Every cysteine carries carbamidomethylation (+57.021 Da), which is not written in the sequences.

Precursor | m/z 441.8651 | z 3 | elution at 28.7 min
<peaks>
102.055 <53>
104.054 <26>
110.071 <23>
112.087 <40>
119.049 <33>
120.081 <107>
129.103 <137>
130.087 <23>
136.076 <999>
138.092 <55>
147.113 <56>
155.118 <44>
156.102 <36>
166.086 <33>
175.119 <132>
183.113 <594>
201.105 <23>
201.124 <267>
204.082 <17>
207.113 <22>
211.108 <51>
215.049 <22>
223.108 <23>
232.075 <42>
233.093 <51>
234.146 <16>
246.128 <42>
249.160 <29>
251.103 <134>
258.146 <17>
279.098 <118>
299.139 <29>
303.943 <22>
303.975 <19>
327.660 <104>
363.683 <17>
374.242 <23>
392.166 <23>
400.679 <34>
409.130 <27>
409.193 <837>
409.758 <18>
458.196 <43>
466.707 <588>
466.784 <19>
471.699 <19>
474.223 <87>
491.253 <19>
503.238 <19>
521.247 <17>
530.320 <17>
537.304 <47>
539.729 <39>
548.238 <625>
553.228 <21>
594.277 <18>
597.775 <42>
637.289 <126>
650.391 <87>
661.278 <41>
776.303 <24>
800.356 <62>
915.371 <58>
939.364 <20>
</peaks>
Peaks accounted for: y1 +R (175.119), y3 +CR (491.253), y3^2 (246.128), y4^2 +Y (327.660), y5^2 +Y (409.193), y6^2 +D (466.707), y7^2 +Y (548.238), y8^2 +V (597.775), y3-NH3 (474.223), y4-NH3 (637.289), y5-NH3 (800.356), y5-NH3^2 (400.679), y6-NH3 (915.371), y6-NH3^2 (458.196), y7-NH3^2 (539.729), b2-H2O (211.108), a1 (102.055), a2 (201.124), internal YD-CO (251.103), internal YD (279.098), immonium R-NH3 (112.087), immonium Y (136.076)
Peptide: EVYDYYCRR (confidence 0.99)
Modifications: only the fixed ones; Molecular formula: C58H82N16O18S; Error: +1.6 ppm; Backbone bonds with an ion: 7 of 8; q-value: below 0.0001; From protein: Titin (Ttn, A2ASS6); Protein positions: 33452-33460; Residues whose order the peaks leave open: C7-R8

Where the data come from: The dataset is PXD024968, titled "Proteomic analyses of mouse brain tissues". Organism of origin: Mus musculus. Digestion of the proteins employed trypsin. Which instrument and fragmentation? Q Exactive HF and HCD.